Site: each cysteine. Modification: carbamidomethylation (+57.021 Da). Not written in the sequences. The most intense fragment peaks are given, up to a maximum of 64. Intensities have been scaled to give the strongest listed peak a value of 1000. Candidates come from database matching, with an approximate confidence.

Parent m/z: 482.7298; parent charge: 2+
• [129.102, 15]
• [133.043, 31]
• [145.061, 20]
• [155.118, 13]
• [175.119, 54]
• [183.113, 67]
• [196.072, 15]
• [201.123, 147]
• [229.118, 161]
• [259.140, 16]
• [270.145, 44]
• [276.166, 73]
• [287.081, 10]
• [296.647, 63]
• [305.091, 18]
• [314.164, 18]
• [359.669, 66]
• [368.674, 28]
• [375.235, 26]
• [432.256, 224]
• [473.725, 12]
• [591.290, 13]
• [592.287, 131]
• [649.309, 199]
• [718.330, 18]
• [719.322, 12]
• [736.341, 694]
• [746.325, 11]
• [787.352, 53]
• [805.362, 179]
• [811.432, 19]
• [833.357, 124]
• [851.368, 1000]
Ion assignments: y1 +R 175.12, y2 +T 276.17, y3 +V 375.24, y4 +G 432.26, y5 +C 592.29, y5^2 296.65, y6 +G 649.31, y7 +S 736.34, y7^2 368.67, y8 +S(fo) 851.37, b2 +IS(fo) 229.12, y2-NH3 259.14, y7-H2O 718.33, y7-H2O^2 359.67, y8-H2O 833.36, a2 201.12, prec-H2O^2 473.73, SG internal 145.06, SGC-H2O internal 287.08, SGC internal 305.09, C(cam) immonium 133.04
Proposed sequence: IS(fo)SGCGVTR
Confidence: good, 90%
Other possibilities: n/a
Modified residues: formylation on S2 | Explained intensity: 87% | Bonds covered: 8 of 8 | Taxon: Homo sapiens

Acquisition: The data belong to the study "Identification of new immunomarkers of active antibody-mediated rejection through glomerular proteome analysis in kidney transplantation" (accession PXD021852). Sample from Homo sapiens. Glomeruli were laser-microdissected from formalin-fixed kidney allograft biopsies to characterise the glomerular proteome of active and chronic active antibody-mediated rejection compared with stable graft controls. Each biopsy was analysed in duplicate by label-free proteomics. The sample: material: laser-microdissected glomeruli from FFPE kidney allograft biopsy. The digesting enzyme was trypsin. MS used: Orbitrap Fusion Lumos.